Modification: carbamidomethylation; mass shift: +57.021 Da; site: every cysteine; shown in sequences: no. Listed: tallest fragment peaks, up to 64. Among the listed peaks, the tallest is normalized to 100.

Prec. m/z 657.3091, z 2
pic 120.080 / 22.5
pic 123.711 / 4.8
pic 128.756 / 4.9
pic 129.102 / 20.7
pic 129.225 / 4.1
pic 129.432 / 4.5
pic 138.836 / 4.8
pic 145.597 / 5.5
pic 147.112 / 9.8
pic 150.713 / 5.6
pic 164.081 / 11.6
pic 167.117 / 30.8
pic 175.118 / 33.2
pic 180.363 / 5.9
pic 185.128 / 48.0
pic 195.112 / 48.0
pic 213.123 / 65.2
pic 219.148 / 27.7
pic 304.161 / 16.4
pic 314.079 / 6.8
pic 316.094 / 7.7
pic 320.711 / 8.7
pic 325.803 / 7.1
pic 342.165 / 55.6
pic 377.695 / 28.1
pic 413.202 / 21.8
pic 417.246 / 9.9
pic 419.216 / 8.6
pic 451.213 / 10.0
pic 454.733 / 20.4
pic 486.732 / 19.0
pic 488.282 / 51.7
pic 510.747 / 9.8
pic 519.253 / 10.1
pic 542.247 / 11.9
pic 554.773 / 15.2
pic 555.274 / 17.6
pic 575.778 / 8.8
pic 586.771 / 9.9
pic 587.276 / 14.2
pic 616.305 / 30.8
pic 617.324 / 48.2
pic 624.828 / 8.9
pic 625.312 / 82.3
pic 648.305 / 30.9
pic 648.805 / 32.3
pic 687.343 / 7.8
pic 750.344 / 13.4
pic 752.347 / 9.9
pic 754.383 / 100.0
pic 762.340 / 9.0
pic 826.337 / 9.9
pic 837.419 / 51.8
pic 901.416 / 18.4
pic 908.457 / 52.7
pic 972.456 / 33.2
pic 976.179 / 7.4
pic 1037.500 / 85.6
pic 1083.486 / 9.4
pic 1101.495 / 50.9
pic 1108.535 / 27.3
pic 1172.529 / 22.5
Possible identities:
  [Acetyl]-VAEAM[Oxidation]HEAIER (prob. 90%)
Mods: acetylation on the N-terminus and oxidation on M5
Molecular formula: C54H88N16O20S
Matched intensity: 80%
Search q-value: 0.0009
Peak labels:
- y1+, 175.12
- y2+, 304.16
- y3+, 417.25
- y4+, 488.28
- y5+, 617.32
- y6+, 754.38
- y6++, 377.70
- y7+, 901.42
- y7++, 451.21
- y8+, 972.46
- y8++, 486.73
- y9+, 1101.50
- y10+, 1172.53
- y10++, 586.77
- b2+, 213.12
- b3+, 342.17
- b4+, 413.20
- b7+, 826.34
- y7-CH4SO+, 837.42
- y7-CH4SO++, 419.22
- y8-CH4SO+, 908.46
- y8-CH4SO++, 454.73
- y9-CH4SO+, 1037.50
- y9-H2O+, 1083.49
- y9-H2O++, 542.25
- y10-CH4SO+, 1108.54
- y10-CH4SO++, 554.77
- b2-H2O+, 195.11
- b7-CH4SO+, 762.34
- a2+, 185.13
- precursor-CH4SO++, 625.31
- precursor-H2O++, 648.31
- y10-CH4SO++ iso1, 555.27
- y10++ iso1, 587.28
- precursor-H2O++ iso1, 648.81

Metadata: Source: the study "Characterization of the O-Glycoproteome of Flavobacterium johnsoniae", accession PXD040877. Source species: Flavobacterium johnsoniae UW101. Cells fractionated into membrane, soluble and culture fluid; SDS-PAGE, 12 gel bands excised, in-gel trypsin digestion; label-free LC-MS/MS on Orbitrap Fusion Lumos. The digesting enzyme was trypsin. Source instrument: Orbitrap Fusion Lumos.